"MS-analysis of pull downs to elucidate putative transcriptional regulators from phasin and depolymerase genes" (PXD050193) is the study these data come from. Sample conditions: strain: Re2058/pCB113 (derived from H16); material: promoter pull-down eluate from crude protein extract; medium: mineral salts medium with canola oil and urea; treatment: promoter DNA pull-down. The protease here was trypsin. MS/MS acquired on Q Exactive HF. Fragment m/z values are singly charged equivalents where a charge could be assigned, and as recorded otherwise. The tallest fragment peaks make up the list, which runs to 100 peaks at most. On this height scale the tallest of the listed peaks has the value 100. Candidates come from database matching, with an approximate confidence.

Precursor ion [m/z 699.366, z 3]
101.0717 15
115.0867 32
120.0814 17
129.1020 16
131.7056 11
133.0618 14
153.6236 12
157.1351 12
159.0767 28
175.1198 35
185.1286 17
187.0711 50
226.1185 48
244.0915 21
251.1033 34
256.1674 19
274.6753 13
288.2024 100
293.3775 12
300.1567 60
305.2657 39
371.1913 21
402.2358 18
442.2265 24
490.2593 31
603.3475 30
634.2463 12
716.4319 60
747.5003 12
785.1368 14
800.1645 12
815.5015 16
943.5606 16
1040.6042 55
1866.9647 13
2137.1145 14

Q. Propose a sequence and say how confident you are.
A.
* DALAALEEDQPQVLISDIR: 99%

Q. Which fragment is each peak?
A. y2 (288.2024), b3 (300.1567), y6 (716.4319), y9 (1040.6042), b2 (187.0711), int. QP (226.1185), y1 (175.1198), y4 (490.2593), y5 (603.3475), a2 (159.0767), b5 (442.2265), b4 (371.1913), int. DQ (244.0915), int. ALA (256.1674), int. AL (185.1286), y7 (815.5015), y8 (943.5606), immonium Q (101.0717), int. AL-CO (157.1351)